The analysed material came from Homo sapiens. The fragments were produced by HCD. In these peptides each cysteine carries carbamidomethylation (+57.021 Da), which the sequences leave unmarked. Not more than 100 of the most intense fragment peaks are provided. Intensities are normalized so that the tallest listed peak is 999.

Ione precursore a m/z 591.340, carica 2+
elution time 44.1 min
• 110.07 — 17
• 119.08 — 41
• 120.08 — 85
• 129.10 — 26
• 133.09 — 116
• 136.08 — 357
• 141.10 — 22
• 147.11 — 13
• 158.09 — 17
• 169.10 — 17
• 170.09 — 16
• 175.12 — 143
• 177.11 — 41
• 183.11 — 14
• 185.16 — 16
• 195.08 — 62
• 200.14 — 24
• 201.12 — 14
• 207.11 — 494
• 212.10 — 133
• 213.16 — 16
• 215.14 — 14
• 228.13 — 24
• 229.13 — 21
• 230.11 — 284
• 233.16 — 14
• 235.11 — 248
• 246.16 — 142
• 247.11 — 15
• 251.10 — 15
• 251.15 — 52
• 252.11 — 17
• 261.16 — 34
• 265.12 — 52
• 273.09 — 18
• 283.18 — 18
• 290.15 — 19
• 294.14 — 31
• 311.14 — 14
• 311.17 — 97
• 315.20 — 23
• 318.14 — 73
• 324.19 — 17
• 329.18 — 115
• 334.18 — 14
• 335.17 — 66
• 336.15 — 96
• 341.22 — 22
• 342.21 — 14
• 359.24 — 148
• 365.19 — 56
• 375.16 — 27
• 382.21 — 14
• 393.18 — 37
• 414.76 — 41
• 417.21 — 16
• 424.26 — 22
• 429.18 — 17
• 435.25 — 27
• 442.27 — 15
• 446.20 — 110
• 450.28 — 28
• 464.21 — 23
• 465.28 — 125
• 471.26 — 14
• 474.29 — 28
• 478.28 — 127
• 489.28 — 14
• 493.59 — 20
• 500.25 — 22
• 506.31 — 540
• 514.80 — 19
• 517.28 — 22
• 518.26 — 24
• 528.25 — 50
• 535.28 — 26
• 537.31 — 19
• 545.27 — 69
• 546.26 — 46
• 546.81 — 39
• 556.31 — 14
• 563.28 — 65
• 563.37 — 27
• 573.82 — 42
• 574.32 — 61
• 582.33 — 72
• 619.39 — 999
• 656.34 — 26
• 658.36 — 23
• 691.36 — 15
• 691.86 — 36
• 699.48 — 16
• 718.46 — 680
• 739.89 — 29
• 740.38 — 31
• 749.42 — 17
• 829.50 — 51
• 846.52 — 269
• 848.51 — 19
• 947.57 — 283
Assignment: AYTQVIFLAR, confident, 99%
Monoisotopic mass: 1180.6604 Da
Backbone bonds with an ion: 8 of 9
From protein: Lysosomal alpha-glucosidase (GAA, P10253)
Location: 872-881
Taxon: Homo sapiens
Peak identities: 175.12: y1, 246.16: y2, 359.24: y3, 506.31: y4, 619.39: y5, 718.46: y6, 846.52: y7, 947.57: y8, 474.29: y8²⁺, 235.11: b2, 336.15: b3, 464.21: b4, 563.28: b5, 158.09: y1-NH3, 229.13: y2-NH3, 342.21: y3-NH3, 489.28: y4-NH3, 829.50: y7-NH3, 465.28: y8-H2O²⁺, 546.81: y9-H2O²⁺, 318.14: b3-H2O, 446.20: b4-H2O, 545.27: b5-H2O, 658.36: b6-H2O, 207.11: a2, 535.28: a5, 582.33: p-H2O²⁺, 185.16: int(VI-CO), 200.14: int(QV-CO), 212.10: int(TQ-H2O), 213.16: int(VI), 228.13: int(QV), 230.11: int(TQ), 233.16: int(IF-CO), 247.11: int(YT-H2O), 261.16: int(IF), 265.12: int(YT), 311.17: int(TQV-H2O), 329.18: int(TQV), 341.22: int(QVI), 442.27: int(TQVI), 120.08: immonium F, 136.08: immonium Y